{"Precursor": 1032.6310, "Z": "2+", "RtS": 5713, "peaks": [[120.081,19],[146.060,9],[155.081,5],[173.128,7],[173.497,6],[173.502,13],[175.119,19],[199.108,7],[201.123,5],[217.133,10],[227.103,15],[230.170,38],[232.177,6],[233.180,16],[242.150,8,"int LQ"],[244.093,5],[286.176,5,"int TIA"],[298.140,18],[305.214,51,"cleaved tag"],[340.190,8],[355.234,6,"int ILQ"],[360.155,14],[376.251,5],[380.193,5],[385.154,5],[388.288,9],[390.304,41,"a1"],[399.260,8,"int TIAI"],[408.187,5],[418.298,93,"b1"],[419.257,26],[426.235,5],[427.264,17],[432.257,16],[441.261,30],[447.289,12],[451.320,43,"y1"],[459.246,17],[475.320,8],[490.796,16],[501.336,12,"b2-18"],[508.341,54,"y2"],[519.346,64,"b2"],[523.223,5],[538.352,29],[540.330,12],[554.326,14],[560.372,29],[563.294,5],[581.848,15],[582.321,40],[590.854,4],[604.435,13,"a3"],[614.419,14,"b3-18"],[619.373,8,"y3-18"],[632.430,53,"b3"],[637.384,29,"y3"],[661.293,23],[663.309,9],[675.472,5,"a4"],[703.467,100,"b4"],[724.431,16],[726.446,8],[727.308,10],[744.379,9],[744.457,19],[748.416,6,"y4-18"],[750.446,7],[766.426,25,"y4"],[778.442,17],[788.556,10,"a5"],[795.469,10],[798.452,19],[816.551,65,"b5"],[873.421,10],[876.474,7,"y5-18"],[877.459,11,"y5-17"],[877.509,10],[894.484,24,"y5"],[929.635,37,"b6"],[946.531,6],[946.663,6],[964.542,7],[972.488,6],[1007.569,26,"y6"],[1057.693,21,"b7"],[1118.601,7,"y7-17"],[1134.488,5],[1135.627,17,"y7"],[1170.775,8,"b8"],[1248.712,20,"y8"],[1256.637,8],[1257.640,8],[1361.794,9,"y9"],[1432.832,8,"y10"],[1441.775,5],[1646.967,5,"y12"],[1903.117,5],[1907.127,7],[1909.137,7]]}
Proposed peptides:
  [+304.2071]-ITIAILQLQEEGK[+304.2071] (99%)
Modifications: a TMTpro tag on the N-terminus and a TMTpro tag on K13
Chemical formula: C81[13C]14H164N18[15N]4O27
Theoretical neutral mass: 2063.2487 Da
Share of listed intensity explained: 54%
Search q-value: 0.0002
Measured neutral mass: 2063.247 Da
Residues whose order the peaks leave open: none

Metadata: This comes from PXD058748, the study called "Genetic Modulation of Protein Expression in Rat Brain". The biological source of the sample is Rattus norvegicus. The sample: material: whole brain. Proteolytic enzyme: trypsin. Note that the data were acquired on Orbitrap Fusion with HCD fragmentation.